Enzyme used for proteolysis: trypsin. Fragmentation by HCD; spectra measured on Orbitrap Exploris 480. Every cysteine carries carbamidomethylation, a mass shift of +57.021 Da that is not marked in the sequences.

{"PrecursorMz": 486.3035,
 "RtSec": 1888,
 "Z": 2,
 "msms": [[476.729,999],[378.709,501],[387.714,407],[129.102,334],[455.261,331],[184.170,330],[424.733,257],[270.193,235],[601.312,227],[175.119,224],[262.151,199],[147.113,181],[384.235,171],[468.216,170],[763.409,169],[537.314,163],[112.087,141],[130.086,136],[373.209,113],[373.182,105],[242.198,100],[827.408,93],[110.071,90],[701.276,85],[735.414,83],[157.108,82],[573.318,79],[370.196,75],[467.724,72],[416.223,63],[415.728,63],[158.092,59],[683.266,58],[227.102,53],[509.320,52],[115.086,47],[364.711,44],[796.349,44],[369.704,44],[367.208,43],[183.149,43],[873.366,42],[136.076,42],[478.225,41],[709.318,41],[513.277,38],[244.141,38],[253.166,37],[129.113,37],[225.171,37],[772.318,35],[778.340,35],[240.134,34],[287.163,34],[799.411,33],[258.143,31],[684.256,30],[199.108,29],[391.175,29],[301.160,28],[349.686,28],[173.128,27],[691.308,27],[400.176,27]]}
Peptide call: RLDQAIKK
How sure: 90%
Formula: C42H78N14O12; Precursor error: +0.1 ppm; Intensity explained: 17%; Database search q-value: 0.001; Observed mass: 970.592 Da
Fragment annotation: imm R-NH3 = 112.087, y1-H2O+ = 129.102, a1+ = 129.113, y1-NH3+ = 130.086, y1+ = 147.113, a2+ = 242.198, b2-NH3+ = 253.166, b2+ = 270.193, b3-H2O+ = 367.208, b4+ = 513.277